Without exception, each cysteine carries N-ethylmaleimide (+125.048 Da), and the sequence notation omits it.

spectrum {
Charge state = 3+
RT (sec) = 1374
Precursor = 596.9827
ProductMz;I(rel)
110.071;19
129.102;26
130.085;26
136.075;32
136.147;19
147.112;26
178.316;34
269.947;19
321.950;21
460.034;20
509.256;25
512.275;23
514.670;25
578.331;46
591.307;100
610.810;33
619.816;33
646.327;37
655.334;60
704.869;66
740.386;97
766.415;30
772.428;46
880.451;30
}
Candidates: {"RTLTVSNHNQSAVAYK": 0.99}
Modified residues: none | Chemical formula: C76H125N25O25 | Mass error: -0.9 ppm | Explained intensity: 79% | Bonds covered: 8 of 15 | Neutral mass: 1787.926 Da | Order taken from the database: R1-N7, Q10-S11
Peak assignments: 147.11: y1, 766.42: y7, 880.45: y8, 509.26: y9(2+), 772.43: b7, 512.28: b9(2+), 619.82: b11(2+), 655.33: b12(2+), 704.87: b13(2+), 740.39: b14(2+), 129.10: y1-18, 130.09: y1-17, 610.81: b11-18(2+), 646.33: b12-18(2+), 591.31: parent-17(3+), 110.07: H immonium, 136.08: Y immonium

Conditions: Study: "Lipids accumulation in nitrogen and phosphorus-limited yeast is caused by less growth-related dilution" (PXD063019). The study covers Yarrowia lipolytica and Rhodotorula toruloides. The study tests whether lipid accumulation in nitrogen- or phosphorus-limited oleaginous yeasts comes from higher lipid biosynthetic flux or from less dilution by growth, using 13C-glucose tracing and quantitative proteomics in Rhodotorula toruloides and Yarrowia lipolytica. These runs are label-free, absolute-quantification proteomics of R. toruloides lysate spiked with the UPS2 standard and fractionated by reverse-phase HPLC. Recorded for this sample: strain: IFO0880; material: cells; method: label-free data-dependent acquisition, Orbitrap Fusion Lumos. Proteins were proteolysed with trypsin. Fragmentation | HCD.